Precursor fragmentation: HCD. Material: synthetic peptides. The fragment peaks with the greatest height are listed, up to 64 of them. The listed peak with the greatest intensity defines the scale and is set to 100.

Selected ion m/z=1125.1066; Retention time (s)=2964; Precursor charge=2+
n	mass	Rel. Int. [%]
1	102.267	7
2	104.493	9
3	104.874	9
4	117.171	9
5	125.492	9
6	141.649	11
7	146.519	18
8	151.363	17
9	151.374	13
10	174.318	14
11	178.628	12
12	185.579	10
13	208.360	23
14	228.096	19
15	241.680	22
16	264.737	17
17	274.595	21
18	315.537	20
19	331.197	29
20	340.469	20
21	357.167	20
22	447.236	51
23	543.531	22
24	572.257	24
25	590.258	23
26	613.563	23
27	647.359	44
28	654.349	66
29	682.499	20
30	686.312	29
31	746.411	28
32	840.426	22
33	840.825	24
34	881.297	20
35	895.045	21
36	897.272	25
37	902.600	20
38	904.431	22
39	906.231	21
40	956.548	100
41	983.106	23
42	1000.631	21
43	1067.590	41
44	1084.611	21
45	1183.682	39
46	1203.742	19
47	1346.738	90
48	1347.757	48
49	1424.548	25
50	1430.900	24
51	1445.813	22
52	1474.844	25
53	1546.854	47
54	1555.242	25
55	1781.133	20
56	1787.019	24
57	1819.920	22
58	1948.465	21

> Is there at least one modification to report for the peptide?
Yes. Modification(s): carbamidomethylation on C6.

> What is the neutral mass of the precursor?
M = (m/z − 1.00728) × 2 = 2248.199 Da.

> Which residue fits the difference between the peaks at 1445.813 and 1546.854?
The observed gap, 101.041, agrees with the residue mass of threonine (T), 101.048.

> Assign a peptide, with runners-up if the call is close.
ISGTAC(cam)LTVYVQPIVSLHYK
Posterior probability: 99%
Competing matches: -

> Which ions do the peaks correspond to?
y3 447.236
b6-H2O 572.257
b6 590.258
y5 647.359
y6 746.411
y8 956.548
y9-NH3 1067.590
y9 1084.611
y10 1183.682
y11 1346.738
y12 1445.813
y13 1546.854

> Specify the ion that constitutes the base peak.
The identity of the m/z 956.548 peak is y8: the last 8 residues (PIVSLHYK), charge 1+.

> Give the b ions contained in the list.
b6.

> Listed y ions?
y3, y5, y6, y8, y9, y10, y11, y12 and y13.

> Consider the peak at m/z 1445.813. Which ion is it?
Assignment for m/z 1445.813: y12, i.e. the last 12 residues (VYVQPIVSLHYK), charge 1+.